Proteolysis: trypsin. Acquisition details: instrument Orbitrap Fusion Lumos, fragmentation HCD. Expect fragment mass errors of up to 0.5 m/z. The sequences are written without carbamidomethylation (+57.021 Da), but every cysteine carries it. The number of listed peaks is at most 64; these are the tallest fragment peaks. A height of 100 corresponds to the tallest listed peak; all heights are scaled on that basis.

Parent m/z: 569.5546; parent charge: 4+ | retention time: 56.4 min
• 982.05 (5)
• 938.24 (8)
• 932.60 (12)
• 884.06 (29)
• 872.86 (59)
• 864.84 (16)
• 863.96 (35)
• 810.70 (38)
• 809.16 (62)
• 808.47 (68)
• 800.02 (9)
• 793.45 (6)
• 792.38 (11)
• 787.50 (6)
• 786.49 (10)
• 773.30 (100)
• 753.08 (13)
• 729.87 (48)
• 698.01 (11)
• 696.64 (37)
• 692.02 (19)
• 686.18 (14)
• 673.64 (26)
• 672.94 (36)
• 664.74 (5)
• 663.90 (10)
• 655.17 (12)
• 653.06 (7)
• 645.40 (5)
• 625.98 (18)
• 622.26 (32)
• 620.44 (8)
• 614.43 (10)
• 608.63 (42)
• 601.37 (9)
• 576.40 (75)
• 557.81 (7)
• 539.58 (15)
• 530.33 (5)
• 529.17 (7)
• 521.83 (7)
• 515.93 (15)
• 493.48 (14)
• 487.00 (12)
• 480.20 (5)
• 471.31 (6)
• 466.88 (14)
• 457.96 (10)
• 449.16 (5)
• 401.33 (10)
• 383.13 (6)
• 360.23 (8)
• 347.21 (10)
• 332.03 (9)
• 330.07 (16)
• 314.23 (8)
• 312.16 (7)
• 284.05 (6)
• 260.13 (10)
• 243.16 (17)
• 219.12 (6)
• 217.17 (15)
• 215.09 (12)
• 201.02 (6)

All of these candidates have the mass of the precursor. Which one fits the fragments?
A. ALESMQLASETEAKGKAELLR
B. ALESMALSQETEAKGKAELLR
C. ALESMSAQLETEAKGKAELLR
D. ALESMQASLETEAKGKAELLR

ALESMQASLETEAKGKAELLR, labeled D.

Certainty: near certain, 99%
Identified fragments: 314.23 (b3); 401.33 (y3); 457.96 (y8++); 487.00 (y13+++); 493.48 (y9++); 515.93 (y14+++); 521.83 (b10-H2O++); 539.58 (y15+++); 557.81 (y10++); 601.37 (y5); 608.63 (y11++); 625.98 (y17+++ or b18+++); 672.94 (y12++); 698.01 (y19+++); 729.87 (y13++); 773.30 (y14++); 786.49 (y7); 787.50 (y7 13C); 808.47 (y15++); 872.86 (y16++)